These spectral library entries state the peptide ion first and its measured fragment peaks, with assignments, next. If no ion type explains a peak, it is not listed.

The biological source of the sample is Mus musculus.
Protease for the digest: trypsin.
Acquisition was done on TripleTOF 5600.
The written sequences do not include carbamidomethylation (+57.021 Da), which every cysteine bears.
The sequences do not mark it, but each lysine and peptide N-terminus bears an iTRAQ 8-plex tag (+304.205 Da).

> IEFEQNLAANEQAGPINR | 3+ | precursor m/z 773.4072
175.119	72	y1
289.163	20	y2
305.210	40	intact tag
418.297	100	b1
499.307	20	y4
539.289	25	y5-NH3
547.335	97	b2
556.326	52	y5
627.354	50	y6
694.404	77	b3
755.414	46	y7
823.454	76	b4
867.438	22	y8-NH3
884.462	54	y8
951.506	59	b5
998.489	58	y9
1048.544	32	b6-NH3
1065.550	43	b6
1069.539	66	y10
1123.545	25	y11-NH3
1140.566	48	y11
1178.639	54	b7
1249.653	38	b8
1320.699	20	b9
P(correct): 99%